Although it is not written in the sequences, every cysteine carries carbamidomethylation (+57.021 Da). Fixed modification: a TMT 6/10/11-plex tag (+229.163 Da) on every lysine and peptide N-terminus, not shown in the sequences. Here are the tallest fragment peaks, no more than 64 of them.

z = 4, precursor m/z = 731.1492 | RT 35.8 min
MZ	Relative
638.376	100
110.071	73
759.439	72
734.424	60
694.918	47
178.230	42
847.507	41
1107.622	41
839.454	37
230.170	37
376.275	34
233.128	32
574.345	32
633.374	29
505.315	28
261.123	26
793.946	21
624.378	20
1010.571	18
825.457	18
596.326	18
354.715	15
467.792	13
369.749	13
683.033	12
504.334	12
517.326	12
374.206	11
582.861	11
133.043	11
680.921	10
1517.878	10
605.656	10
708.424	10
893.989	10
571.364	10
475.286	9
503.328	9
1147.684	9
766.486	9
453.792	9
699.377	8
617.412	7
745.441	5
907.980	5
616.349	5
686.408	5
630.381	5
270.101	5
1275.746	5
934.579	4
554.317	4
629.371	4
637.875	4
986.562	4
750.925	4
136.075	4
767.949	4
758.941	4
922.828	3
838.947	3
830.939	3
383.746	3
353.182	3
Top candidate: no confident match
Measured neutral mass: 2920.568 Da

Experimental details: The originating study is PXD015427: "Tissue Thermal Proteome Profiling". Source species: Rattus norvegicus. Enzymatic digestion was performed using trypsin. Fragment spectra were generated by HCD and measured on Q Exactive.